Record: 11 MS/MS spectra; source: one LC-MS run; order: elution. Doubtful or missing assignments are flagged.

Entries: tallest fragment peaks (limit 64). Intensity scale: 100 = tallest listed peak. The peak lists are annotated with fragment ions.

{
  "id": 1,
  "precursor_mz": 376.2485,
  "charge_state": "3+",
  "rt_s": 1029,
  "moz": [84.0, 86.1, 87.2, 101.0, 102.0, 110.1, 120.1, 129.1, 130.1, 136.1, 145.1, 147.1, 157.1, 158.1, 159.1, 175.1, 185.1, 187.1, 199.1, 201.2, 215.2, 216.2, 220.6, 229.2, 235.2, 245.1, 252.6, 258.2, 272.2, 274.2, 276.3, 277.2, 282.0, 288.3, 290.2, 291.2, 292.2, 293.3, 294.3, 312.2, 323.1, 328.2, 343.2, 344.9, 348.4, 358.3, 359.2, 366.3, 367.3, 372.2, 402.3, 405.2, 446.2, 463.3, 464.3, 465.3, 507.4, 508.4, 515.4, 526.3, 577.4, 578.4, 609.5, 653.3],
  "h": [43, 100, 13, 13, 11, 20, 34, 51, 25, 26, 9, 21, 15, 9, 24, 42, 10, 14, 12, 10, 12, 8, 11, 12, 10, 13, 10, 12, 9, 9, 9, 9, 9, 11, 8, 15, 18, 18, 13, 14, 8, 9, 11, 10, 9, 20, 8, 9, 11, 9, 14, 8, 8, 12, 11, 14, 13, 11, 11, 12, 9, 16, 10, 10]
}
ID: no peptide assigned

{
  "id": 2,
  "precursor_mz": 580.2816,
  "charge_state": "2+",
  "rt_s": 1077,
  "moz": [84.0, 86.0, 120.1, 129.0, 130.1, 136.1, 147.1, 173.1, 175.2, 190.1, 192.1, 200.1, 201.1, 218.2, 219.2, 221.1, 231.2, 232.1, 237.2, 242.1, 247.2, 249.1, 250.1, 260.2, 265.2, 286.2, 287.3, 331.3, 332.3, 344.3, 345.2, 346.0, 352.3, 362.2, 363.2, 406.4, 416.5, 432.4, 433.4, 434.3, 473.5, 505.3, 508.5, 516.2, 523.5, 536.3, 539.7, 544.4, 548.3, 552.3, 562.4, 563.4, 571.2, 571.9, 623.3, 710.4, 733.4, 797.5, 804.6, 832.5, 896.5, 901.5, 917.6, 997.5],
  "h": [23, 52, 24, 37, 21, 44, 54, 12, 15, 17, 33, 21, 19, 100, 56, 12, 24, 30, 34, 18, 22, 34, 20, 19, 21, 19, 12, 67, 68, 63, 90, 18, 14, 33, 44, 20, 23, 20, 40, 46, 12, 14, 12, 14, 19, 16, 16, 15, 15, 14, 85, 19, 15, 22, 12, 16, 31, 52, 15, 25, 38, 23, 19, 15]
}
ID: not identified

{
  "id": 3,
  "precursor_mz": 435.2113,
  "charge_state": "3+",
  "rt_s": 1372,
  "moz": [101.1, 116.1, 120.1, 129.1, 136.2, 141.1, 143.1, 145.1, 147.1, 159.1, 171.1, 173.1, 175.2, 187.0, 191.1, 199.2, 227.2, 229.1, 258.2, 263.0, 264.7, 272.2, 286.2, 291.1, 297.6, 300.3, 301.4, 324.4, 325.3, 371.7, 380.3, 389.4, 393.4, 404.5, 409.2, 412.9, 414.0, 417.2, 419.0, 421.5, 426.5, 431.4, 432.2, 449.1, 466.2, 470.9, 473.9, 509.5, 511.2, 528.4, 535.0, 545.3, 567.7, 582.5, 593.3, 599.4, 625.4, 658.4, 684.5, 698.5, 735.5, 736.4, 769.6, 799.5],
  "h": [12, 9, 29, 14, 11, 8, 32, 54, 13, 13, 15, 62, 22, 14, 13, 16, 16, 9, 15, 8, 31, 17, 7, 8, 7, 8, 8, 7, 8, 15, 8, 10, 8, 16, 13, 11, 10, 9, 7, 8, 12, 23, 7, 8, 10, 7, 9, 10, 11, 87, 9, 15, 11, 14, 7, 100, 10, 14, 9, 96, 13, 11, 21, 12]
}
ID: no peptide assigned

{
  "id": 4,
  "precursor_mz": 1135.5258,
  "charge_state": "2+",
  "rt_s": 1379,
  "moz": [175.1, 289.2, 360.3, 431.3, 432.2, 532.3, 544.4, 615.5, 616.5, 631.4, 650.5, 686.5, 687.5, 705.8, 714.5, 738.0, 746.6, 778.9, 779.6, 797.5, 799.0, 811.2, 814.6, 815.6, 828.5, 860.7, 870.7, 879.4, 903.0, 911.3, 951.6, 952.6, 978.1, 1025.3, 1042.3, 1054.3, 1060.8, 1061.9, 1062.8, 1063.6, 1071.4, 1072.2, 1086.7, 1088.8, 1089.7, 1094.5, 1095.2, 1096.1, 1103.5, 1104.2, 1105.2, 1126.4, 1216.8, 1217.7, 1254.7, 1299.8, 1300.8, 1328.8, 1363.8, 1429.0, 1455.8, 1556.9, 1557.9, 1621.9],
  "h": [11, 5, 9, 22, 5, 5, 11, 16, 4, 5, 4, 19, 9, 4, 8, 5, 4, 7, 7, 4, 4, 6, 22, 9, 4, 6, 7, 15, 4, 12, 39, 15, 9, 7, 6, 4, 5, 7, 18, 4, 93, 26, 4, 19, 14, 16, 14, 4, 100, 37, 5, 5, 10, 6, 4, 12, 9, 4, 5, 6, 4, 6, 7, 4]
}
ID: no confident match

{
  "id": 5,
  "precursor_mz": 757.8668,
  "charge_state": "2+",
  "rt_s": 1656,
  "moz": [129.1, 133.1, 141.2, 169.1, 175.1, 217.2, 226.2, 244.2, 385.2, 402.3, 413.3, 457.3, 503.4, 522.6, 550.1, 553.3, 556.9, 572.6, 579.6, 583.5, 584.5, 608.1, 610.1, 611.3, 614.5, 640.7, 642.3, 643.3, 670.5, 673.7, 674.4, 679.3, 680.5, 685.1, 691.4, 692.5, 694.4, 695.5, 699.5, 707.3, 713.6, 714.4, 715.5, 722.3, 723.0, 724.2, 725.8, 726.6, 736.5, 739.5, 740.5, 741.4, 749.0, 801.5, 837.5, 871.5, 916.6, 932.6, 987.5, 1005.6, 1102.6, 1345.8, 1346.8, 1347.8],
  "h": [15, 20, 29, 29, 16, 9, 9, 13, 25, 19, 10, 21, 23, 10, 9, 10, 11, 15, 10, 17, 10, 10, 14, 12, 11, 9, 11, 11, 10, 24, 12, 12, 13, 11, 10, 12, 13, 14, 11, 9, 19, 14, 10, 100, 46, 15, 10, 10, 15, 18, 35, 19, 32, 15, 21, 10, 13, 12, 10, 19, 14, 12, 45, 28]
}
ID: unknown

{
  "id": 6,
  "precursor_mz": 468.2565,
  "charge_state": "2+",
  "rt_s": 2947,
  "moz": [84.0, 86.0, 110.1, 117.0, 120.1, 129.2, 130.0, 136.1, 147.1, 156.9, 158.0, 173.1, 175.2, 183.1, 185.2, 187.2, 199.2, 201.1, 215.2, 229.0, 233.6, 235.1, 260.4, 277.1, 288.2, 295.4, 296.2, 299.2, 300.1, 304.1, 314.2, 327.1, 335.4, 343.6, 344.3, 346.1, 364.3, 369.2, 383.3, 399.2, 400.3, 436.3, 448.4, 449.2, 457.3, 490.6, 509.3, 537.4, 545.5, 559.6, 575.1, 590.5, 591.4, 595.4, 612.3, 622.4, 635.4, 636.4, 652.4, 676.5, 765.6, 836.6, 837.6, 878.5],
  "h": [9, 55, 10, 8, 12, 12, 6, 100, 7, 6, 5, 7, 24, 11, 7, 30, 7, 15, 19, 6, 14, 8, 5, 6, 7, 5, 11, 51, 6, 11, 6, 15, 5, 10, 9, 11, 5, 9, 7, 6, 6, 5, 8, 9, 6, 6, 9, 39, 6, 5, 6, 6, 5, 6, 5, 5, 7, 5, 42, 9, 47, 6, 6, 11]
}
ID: no confident match

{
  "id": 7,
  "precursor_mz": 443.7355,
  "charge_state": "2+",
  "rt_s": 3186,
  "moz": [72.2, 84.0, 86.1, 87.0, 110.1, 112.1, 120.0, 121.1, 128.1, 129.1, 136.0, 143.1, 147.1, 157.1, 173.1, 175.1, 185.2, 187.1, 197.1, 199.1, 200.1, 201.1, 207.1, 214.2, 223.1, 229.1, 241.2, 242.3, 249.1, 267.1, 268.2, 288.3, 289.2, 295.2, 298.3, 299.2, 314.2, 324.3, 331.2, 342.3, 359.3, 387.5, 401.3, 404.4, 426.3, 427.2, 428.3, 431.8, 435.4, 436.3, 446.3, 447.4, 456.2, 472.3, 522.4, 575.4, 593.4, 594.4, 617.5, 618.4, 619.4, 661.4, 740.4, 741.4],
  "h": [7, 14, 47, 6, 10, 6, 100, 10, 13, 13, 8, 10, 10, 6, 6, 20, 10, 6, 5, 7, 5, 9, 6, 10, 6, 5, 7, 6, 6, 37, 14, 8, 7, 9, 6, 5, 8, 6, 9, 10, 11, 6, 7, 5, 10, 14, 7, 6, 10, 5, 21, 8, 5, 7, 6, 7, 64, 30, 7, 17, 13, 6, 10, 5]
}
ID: unknown

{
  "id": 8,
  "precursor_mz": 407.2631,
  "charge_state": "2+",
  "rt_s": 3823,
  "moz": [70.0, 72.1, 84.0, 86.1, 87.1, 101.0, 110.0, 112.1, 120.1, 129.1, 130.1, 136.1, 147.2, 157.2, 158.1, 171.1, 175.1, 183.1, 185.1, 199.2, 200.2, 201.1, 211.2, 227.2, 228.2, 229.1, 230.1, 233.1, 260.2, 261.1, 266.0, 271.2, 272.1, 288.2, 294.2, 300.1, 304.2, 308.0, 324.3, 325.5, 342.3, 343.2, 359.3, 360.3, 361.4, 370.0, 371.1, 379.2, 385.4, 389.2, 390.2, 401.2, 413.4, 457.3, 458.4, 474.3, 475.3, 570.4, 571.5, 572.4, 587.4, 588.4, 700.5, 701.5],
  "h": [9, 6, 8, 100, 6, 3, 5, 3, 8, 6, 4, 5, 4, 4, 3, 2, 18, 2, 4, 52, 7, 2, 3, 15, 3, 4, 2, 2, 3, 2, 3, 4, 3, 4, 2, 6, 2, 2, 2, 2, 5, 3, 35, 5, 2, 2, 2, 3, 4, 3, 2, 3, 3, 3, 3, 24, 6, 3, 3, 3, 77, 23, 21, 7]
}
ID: unidentified

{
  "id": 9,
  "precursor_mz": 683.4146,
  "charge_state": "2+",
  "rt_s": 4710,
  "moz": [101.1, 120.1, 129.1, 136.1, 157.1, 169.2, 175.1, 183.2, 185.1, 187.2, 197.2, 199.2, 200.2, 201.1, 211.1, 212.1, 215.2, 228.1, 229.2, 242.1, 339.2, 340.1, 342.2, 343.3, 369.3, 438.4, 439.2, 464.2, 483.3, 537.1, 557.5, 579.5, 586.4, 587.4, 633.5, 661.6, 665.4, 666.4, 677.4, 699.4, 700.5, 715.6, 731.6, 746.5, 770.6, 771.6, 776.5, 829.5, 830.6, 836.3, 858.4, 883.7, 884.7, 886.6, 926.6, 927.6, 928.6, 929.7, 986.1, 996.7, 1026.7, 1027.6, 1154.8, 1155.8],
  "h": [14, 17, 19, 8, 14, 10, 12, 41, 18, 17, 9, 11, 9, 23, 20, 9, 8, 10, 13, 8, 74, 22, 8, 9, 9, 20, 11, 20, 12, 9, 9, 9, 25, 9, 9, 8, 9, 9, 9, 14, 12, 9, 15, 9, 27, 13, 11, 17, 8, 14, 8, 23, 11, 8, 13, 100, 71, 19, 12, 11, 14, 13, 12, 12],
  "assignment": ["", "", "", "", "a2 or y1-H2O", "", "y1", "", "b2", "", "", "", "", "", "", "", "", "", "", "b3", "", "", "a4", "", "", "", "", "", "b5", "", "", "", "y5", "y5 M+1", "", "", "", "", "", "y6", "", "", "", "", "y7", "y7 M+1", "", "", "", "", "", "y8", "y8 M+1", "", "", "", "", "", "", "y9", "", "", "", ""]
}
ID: ALGQLLALPSVQR (prob. 90%)
Share of listed intensity explained: 19% | Protein: RAP domain-containing protein (TGME49_320592, S8FD25)

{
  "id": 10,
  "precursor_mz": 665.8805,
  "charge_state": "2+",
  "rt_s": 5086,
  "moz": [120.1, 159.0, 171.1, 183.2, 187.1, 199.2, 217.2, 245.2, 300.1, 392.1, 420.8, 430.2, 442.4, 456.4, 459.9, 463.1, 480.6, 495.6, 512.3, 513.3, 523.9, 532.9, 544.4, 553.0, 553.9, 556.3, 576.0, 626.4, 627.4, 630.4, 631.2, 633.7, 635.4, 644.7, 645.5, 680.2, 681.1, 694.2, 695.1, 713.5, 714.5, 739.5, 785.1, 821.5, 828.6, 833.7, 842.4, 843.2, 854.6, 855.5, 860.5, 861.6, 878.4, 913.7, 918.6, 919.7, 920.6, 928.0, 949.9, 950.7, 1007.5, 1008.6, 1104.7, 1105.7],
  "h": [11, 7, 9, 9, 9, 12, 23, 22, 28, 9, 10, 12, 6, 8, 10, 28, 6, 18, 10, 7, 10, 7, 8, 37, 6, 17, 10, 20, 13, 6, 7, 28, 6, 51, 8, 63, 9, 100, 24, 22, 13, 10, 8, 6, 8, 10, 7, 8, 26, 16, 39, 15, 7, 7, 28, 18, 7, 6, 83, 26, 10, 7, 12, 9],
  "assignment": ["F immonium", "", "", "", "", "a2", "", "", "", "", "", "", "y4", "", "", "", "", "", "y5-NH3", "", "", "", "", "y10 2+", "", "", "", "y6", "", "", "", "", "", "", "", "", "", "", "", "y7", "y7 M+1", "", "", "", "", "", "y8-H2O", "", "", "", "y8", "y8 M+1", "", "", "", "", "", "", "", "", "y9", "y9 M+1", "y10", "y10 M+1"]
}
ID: LLPFFSPSPGLR (prob. 95%)
Share of listed intensity explained: 21% | Protein: Ig-like domain-containing protein (TGME49_242780, S8F9Y6)

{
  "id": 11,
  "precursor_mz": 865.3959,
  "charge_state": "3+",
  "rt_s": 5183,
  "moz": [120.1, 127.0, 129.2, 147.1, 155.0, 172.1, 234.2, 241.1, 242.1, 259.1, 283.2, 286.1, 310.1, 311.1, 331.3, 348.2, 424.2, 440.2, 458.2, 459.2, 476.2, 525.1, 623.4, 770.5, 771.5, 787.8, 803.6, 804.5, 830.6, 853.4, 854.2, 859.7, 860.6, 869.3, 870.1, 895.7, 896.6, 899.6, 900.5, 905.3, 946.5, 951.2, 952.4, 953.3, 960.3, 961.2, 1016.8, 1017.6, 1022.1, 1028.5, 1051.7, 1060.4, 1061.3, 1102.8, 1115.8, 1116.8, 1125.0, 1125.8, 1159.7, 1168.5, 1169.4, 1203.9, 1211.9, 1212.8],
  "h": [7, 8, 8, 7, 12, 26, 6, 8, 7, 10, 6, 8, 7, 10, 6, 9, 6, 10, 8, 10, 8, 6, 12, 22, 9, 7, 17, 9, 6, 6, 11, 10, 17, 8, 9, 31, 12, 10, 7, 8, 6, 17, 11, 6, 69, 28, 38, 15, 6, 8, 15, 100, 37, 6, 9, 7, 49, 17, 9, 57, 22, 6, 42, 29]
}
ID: unknown

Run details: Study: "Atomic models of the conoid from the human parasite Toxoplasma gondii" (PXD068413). Species of origin: Toxoplasma gondii. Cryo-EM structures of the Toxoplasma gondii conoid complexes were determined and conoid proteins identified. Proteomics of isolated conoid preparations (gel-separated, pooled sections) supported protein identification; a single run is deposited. Proteolysis was carried out with trypsin. Recorded on Orbitrap Eclipse. MS2 resolution: low (0.5 m/z tolerance).